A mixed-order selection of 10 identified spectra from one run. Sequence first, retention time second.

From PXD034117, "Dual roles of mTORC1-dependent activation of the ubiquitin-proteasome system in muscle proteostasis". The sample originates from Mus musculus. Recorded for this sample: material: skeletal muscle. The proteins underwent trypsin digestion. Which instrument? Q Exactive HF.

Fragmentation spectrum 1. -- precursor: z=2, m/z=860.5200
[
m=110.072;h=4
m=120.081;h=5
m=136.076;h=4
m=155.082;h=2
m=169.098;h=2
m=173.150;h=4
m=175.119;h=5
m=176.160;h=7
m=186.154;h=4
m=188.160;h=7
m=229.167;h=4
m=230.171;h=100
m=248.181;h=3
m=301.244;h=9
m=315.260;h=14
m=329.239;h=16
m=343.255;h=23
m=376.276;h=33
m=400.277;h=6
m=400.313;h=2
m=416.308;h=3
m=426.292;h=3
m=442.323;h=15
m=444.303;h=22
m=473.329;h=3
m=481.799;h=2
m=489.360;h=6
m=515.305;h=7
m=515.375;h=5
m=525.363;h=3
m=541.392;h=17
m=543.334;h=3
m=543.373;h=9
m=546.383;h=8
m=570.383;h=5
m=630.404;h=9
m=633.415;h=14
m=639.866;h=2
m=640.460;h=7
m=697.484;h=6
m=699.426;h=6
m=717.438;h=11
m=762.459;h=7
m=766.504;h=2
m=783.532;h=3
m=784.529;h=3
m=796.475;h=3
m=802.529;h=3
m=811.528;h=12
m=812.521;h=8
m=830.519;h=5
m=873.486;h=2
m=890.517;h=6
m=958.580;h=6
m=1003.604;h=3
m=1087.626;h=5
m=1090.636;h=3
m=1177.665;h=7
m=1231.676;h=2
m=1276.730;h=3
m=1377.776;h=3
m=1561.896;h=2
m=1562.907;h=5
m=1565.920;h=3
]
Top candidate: (tmt)-LTVSSLQESGLK(tmt), near certain
Identified fragments: 230.171: cleaved tag | 376.276: y1 | 343.255: b1 | 444.303: b2 | 315.260: a1 | 633.415: y4 | 717.438: b5 | 630.404: b4 | 543.373: b3 | 546.383: y3 | 762.459: y5 | 1177.665: y9 | 890.517: y6 | 699.426: b5-H2O | 958.580: b7 | 489.360: y2 | 1087.626: b8 | 830.519: b6 | 515.375: a3 | 426.292: b2-H2O | 1003.604: y7 | 1090.636: y8 | 1377.776: y11 | 525.363: b3-H2O | 416.308: a2 | 802.529: a6 | 1276.730: y10 | 873.486: y6-NH3 | 1231.676: b10
RT (min): 57.1

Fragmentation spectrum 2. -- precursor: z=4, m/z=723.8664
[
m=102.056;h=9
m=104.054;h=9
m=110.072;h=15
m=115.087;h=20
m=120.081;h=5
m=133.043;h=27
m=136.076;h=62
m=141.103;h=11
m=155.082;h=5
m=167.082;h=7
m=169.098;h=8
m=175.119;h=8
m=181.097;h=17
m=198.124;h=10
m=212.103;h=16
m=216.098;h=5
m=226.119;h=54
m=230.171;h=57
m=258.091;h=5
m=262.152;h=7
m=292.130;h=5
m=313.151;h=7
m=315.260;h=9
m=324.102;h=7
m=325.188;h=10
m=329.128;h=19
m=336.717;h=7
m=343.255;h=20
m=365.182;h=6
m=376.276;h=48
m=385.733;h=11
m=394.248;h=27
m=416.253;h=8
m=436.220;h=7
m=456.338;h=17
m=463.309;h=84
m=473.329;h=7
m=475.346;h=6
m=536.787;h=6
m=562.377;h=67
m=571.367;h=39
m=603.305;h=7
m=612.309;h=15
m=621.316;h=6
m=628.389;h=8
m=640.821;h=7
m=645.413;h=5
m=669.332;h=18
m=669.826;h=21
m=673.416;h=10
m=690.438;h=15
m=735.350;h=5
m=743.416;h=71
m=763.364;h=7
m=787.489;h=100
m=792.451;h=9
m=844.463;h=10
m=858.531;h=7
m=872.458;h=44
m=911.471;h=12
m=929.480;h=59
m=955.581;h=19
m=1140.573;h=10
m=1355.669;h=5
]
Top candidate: (tmt)-LLDGDEGPNTGGMGAYC(cam)PAPQVSK(tmt), near certain
Identified fragments: 787.489: y5 | 463.309: y2 | 743.416: b5 | 562.377: y3 | 136.076: imm Y | 929.480: b7 | 230.171: cleaved tag | 226.119: internal-PQ | 376.276: y1 | 872.458: b6 | 571.367: b3 | 133.043: imm C(cam) | 394.248: y5++ | 343.255: b1 | 329.128: internal-C(cam)PA | 955.581: y7 | 456.338: b2 | 212.103: internal-PN | 690.438: y4 | 911.471: b7-H2O | 141.103: internal-PA-CO | 385.733: y5-NH3++ | 1140.573: b9 | 198.124: internal-PQ-CO | 325.188: internal-PQV | 673.416: y4-NH3 | 844.463: a6 | 102.056: imm E | 315.260: a1 | 104.054: imm M | 169.098: internal-PA | 628.389: b4 | 336.717: y4-H2O++ | 858.531: y6 | 313.151: internal-PNT | 324.102: internal-YC(cam) | 1355.669: b12 | 216.098: internal-NT | 292.130: internal-GAY | 258.091: internal-C(cam)P | 155.082: internal-GP
RT (min): 64.7

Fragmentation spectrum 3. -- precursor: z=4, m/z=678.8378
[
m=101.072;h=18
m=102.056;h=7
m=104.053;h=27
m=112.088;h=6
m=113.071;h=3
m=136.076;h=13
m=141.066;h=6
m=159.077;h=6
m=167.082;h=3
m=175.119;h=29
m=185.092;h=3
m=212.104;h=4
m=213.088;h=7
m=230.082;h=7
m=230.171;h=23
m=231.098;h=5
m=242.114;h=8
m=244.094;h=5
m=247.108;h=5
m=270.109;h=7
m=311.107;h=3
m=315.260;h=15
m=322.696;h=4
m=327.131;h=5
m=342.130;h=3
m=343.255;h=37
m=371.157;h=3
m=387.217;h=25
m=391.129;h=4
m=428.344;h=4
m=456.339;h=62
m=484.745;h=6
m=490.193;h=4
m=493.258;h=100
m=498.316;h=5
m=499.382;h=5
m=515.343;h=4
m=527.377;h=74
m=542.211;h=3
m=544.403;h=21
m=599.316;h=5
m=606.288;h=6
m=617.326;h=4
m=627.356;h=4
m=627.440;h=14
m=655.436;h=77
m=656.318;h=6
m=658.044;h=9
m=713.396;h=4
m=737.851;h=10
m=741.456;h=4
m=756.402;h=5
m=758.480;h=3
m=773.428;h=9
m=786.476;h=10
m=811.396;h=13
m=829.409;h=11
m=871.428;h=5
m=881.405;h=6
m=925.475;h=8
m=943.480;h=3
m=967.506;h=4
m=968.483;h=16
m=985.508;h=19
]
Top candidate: (tmt)-ILAQMTGTEYM(ox)QDPDEEALRR, very likely
Identified fragments: 493.258: y8++ | 655.436: b4 | 527.377: b3 | 456.339: b2 | 343.255: b1 | 175.119: y1 | 104.053: imm M | 387.217: y6++ | 230.171: cleaved tag | 985.508: y8 | 101.072: imm Q | 968.483: y8-NH3 | 315.260: a1 | 627.440: a4 | 136.076: imm Y | 786.476: b5 | 773.428: y6 | 213.088: internal-DP | 102.056: imm E | 606.288: y10-NH3++ | 484.745: y8-NH3++ | 159.077: internal-TG | 141.066: internal-TG-H2O | 112.088: imm R-NH3 | 231.098: internal-TE | 756.402: y6-NH3 | 498.316: y4-NH3 | 871.428: y7-NH3 | 244.094: internal-QD | 499.382: a3 | 627.356: y5-NH3 | 428.344: a2 | 515.343: y4 | 391.129: internal-M(ox)QD | 967.506: y8-H2O | 322.696: y5++ | 311.107: internal-YM(ox) | 758.480: a5 | 185.092: internal-DP-CO | 342.130: internal-PDE | 542.211: internal-PDEEA
RT (min): 56.3

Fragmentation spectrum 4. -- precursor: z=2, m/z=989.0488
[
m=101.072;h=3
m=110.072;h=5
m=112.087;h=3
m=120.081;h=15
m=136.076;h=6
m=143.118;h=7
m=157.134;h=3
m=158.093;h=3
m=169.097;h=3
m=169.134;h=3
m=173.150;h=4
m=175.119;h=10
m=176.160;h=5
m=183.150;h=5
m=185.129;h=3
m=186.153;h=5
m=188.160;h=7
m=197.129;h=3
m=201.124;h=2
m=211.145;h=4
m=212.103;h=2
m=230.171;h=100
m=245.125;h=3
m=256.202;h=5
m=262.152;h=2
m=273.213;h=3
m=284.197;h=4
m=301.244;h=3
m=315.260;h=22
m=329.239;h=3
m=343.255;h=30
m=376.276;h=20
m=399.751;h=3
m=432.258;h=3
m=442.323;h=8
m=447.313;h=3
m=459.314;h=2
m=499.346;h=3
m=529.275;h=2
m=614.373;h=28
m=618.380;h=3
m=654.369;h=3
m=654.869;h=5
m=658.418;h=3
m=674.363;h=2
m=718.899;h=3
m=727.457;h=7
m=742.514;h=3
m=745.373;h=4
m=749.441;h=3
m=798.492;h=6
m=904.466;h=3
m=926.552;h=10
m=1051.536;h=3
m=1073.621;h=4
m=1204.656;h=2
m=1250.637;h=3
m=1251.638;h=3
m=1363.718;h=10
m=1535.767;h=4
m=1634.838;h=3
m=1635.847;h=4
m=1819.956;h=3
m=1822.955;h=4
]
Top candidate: (tmt)-IVGDLAQFMVQNGLSR, near certain
Identified fragments: 230.171: cleaved tag | 343.255: b1 | 614.373: b4 | 315.260: a1 | 120.081: imm F | 175.119: y1 | 926.552: b7 | 1363.718: y12 | 442.323: b2 | 727.457: b5 | 798.492: b6 | 1073.621: b8 | 1635.847: y15 13C | 1535.767: y14 | 185.129: internal-LA | 1251.638: y11 13C | 101.072: imm Q | 499.346: b3 | 158.093: y1-NH3 | 1634.838: y15 | 432.258: y4 | 904.466: y8 | 1051.536: y9 | 112.087: imm R-NH3 | 245.125: y2-NH3 | 1250.637: y11 | 157.134: internal-LA-CO | 529.275: y5-NH3 | 1204.656: b9 | 674.363: y6 | 262.152: y2 | 201.124: internal-LS
RT (min): 90.3

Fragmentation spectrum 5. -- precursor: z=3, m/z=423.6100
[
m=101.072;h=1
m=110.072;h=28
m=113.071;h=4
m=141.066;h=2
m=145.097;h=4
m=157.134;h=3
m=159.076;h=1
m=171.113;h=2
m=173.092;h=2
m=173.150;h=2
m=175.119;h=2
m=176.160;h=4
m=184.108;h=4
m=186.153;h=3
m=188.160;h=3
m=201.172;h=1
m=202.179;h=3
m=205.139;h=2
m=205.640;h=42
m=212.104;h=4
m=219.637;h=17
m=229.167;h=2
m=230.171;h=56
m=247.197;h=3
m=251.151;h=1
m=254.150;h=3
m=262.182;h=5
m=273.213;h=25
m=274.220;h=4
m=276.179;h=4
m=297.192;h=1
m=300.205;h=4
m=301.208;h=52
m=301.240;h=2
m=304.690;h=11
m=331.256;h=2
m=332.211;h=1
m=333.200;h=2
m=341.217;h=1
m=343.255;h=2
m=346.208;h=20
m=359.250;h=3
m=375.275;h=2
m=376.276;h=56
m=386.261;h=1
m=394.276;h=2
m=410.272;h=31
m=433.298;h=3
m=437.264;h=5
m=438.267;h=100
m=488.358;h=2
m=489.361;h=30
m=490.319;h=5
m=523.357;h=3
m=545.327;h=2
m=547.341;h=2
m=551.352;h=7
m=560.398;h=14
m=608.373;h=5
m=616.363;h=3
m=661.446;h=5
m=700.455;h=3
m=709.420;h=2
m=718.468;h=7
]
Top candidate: (tmt)-AHLGTALK(tmt), near certain
Identified fragments: 438.267: b2 | 376.276: y1 | 230.171: cleaved tag | 301.208: b1 | 410.272: a2 | 489.361: y2 | 110.072: imm H | 273.213: a1 | 346.208: b5-H2O++ | 219.637: b2++ | 560.398: y3 | 304.690: b4++ | 718.468: y5 | 551.352: b3 | 608.373: b4 | 661.446: y4 | 276.179: b3++ | 145.097: internal-TA-CO | 359.250: y1-NH3 | 700.455: y5-H2O | 523.357: a3 | 709.420: b5 | 173.092: internal-TA | 141.066: internal-GT-H2O | 171.113: internal-LG | 159.076: internal-GT | 251.151: internal-HL
RT (min): 28.7

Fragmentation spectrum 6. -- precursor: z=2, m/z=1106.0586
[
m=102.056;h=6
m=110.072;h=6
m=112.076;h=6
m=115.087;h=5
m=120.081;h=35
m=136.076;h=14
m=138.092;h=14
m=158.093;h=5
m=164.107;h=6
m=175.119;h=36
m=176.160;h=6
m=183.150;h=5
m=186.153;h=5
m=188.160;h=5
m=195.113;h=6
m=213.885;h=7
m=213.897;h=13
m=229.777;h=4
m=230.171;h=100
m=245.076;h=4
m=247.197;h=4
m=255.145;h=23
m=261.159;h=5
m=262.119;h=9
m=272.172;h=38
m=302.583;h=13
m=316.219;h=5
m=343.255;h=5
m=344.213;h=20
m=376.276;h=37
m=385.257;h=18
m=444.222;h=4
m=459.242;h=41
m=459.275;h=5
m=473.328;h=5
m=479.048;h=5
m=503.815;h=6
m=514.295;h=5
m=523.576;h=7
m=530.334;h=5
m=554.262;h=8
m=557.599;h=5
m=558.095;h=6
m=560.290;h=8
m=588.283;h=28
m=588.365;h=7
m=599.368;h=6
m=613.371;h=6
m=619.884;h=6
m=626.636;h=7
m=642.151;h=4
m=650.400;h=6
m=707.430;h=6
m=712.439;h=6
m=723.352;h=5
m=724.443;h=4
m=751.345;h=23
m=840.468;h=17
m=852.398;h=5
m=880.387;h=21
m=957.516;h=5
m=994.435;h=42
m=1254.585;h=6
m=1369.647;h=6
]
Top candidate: (tmt)-NDEYENLFNMVVEIPR, near certain
Identified fragments: 230.171: cleaved tag | 994.435: b6 | 459.242: b2 | 272.172: y2 | 175.119: y1 | 120.081: imm F | 588.283: b3 | 255.145: y2-NH3 | 751.345: b4 | 880.387: b5 | 344.213: b1 | 385.257: y3 | 136.076: imm Y | 262.119: internal-FN | 560.290: a3 | 712.439: y6 | 102.056: imm E | 613.371: y5 | 1254.585: b8 | 957.516: y8 | 723.352: a4 | 158.093: y1-NH3 | 514.295: y4 | 852.398: a5 | 316.219: a1 | 261.159: internal-LF | 245.076: internal-DE
RT (min): 91.3

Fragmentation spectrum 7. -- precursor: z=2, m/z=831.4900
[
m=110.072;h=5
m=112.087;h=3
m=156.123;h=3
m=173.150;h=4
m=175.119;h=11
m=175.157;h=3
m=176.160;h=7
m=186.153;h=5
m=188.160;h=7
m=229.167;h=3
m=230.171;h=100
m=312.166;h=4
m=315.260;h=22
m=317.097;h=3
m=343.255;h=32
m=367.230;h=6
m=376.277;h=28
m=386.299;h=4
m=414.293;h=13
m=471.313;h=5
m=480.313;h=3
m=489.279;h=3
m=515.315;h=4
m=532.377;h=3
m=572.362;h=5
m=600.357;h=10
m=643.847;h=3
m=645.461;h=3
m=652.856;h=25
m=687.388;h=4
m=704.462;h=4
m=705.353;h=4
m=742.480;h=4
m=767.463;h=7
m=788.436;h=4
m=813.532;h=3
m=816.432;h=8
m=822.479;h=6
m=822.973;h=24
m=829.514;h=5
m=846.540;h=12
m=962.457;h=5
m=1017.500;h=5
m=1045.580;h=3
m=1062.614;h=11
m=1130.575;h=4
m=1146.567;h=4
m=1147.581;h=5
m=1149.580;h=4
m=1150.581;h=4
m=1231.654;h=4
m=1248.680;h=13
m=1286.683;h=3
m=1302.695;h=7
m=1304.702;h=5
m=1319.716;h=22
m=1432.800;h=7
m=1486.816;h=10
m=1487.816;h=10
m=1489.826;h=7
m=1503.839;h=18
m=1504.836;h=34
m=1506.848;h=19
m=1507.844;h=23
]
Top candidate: (tmt)-LAGESESNLRK(tmt), near certain
Identified fragments: 230.171: cleaved tag | 343.255: b1 | 376.277: y1 | 822.973: precursor-NH3++ | 315.260: a1 | 1319.716: y10 | 414.293: b2 | 1248.680: y9 | 846.540: y5 | 1062.614: y7 | 600.357: b4 | 816.432: b6 | 1302.695: y10-NH3 | 822.479: precursor-H2O++ | 829.514: y5-NH3 | 471.313: b3 | 1017.500: b8 | 572.362: a4 | 1231.654: y9-NH3 | 742.480: y4-NH3 | 386.299: a2 | 687.388: b5 | 788.436: a6 | 645.461: y3 | 112.087: imm R-NH3 | 643.847: b10++ | 1286.683: b10 | 532.377: y2 | 1045.580: y7-NH3
RT (min): 28.6

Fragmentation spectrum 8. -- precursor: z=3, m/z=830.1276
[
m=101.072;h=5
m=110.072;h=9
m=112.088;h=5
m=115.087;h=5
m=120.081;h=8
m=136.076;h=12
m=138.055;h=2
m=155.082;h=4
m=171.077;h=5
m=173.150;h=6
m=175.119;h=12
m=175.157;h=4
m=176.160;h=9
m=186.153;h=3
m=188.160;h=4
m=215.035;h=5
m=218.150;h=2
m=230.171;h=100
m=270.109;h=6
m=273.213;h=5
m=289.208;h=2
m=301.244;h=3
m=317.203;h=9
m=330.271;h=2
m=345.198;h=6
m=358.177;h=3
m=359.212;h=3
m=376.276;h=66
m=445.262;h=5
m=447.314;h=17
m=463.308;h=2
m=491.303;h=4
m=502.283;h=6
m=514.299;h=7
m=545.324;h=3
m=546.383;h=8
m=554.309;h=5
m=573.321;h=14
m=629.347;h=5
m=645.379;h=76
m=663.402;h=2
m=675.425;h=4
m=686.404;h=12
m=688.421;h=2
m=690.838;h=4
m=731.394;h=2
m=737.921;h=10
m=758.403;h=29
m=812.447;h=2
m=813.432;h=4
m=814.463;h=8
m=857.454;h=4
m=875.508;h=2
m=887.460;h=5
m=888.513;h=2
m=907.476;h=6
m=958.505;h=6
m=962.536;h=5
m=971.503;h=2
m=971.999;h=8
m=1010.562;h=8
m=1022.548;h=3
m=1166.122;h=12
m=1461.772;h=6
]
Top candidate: (tmt)-SQGAIQGRPPYAASAEEVAK(tmt), near certain
Identified fragments: 230.171: cleaved tag | 376.276: y1 | 447.314: y2 | 573.321: b4 | 136.076: imm Y | 686.404: b5 | 317.203: b1 | 971.999: b17++ | 814.463: b6 | 1010.562: b8-NH3 | 546.383: y3 | 514.299: b8++ | 502.283: b3 | 1461.772: y12 | 907.476: b16++ | 445.262: b2 | 962.536: y7 | 554.309: b9-NH3++ | 101.072: imm Q | 112.088: imm R-NH3 | 675.425: y4 | 1022.548: y18++ | 358.177: internal-PPY | 545.324: a4 | 731.394: y12++ | 875.508: y6 | 289.208: a1
RT (min): 42.9

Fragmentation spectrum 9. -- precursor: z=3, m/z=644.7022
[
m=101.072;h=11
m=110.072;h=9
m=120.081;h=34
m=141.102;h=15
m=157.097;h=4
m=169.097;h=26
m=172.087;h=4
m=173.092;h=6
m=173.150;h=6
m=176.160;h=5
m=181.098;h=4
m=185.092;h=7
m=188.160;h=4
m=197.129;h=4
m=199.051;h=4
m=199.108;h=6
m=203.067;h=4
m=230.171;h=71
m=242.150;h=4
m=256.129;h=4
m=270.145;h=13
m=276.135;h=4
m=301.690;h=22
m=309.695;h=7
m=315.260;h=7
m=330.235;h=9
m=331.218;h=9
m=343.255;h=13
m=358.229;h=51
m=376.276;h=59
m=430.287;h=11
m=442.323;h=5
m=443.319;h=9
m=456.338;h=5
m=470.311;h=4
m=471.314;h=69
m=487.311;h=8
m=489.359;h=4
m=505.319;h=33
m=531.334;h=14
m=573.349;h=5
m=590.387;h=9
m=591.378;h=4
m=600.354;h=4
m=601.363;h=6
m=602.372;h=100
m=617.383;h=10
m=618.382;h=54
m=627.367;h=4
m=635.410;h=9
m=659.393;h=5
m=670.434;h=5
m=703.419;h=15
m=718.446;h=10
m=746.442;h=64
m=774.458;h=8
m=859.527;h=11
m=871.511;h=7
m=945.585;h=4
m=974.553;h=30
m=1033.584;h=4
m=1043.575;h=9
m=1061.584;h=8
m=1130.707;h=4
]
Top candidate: (tmt)-QLFQLDSPATPEK(tmt), near certain
Identified fragments: 602.372: y3 | 230.171: cleaved tag | 471.314: b2 | 746.442: b4 | 376.276: y1 | 618.382: b3 | 358.229: b1 | 120.081: imm F | 505.319: y2 | 974.553: b6 | 169.097: internal-PA | 301.690: y3++ | 703.419: y4 | 141.102: internal-PA-CO | 270.145: internal-PAT | 101.072: imm Q | 859.527: b5 | 718.446: a4 | 330.235: a1 | 590.387: a3 | 1043.575: b7-H2O | 443.319: a2 | 487.311: y2-H2O | 1061.584: b7 | 774.458: y5 | 871.511: y6 | 185.092: internal-SP | 199.108: internal-TP | 173.092: internal-AT | 203.067: internal-DS | 256.129: internal-SPA | 181.098: internal-TP-H2O | 1033.584: a7 | 276.135: internal-FQ | 157.097: internal-SP-CO | 242.150: internal-QL
RT (min): 65.2

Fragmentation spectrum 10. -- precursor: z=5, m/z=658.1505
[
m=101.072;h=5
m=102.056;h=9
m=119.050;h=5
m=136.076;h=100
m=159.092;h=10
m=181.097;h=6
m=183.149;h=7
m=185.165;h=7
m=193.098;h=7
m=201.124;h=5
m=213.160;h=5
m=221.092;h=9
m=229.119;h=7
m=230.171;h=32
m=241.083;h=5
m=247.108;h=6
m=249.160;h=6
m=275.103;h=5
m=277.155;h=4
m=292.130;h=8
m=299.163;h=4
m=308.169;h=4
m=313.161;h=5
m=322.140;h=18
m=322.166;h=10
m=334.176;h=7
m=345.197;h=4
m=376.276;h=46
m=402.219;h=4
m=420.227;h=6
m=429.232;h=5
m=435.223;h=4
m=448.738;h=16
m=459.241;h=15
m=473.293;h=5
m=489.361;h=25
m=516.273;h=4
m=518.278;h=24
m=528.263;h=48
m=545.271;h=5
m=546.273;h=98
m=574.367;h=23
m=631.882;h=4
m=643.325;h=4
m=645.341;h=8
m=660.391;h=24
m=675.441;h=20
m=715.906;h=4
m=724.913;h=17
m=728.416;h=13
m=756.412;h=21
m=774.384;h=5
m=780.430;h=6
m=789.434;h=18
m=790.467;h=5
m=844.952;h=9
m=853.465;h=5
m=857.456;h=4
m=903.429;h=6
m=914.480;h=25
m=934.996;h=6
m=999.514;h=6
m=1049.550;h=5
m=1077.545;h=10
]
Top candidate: (tmt)-DGGSPITGYLVEYQEEGDK(tmt)DWIK(tmt), near certain
Identified fragments: 136.076: imm Y | 546.273: b4 | 528.263: b4-H2O | 376.276: y1 | 230.171: cleaved tag | 489.361: y2 | 914.480: b8 | 660.391: y7++ | 518.278: a4 | 574.367: y5++ | 756.412: b6 | 675.441: y3 | 789.434: y9++ | 322.140: internal-TGY | 724.913: y8++ | 459.241: b3 | 728.416: a6 | 159.092: imm W | 1077.545: b9 | 221.092: internal-GY | 844.952: y10-NH3++ | 102.056: imm E | 645.341: internal-GDK(tmt)D | 292.130: internal-YQ | 193.098: internal-GY-CO | 185.165: internal-LV-CO | 334.176: internal-GYL | 229.119: internal-VE | 934.996: y11++ | 780.430: y9-H2O++ | 999.514: y12++ | 249.160: internal-YL-CO | 101.072: imm Q | 790.467: y4 | 213.160: internal-LV | 1049.550: a9 | 201.124: internal-VE-CO | 473.293: internal-DK(tmt) | 853.465: y10++ | 643.325: b5 | 277.155: internal-YL | 631.882: y6++ | 435.223: internal-ITGY | 857.456: b7 | 345.197: b1 | 715.906: y8-H2O++ | 402.219: b2
RT (min): 81.6